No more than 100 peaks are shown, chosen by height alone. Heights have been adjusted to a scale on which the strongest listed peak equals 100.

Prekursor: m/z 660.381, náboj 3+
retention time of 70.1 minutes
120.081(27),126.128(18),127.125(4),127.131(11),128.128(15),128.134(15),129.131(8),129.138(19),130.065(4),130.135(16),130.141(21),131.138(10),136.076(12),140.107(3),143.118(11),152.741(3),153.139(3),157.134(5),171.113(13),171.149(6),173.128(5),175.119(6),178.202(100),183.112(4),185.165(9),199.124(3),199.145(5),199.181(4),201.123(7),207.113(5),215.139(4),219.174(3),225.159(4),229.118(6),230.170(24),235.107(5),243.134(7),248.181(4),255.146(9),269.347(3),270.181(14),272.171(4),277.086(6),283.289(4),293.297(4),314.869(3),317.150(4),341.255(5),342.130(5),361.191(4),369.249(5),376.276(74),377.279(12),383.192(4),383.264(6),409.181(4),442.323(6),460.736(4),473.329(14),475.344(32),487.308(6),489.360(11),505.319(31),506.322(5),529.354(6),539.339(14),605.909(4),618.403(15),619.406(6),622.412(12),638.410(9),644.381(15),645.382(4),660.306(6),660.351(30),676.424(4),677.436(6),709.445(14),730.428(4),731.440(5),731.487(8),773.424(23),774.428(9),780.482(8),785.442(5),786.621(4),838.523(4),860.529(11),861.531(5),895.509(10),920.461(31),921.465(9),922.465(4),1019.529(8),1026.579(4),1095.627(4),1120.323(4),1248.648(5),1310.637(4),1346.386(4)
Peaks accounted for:
y1 376.28
y2 475.34
y3 622.41
y4 709.45
y5 780.48
y6 895.51
y8 1095.63
b2 171.11
b3 270.18
b4 369.25
b8 785.44
a2 143.12
a4 341.26
int. AVVI 383.26
F immonium 120.08
whole tag 230.17
reporter 126.13
reporter 127.13
reporter 127.13
reporter 128.13
reporter 128.13
reporter 129.13
reporter 129.14
reporter 130.14
reporter 130.14
reporter 131.14
y1 isotope 377.28
Candidate: VAVVITSDVTVDASFVK(+229.16) [confident]
Modified residues: a TMT 6/10/11-plex tag on K17 | Calculated monoisotopic mass: 1978.1189 Da | Intensity explained: 40% | Backbone bonds with an ion: 11 of 16 | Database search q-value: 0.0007 | Species: Mus musculus

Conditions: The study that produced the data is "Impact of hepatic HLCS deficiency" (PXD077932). organism=Mus musculus. Sample details: run type: fraction series; material: liver; genotype: Hlcs floxed; time: 24 h fasted; tmt mix: eGFP-injected control and iCre-injected Hlcs liver knockout; fraction: 1. Enzyme used for proteolysis: trypsin. Acquisition: HCD on Orbitrap Fusion Lumos.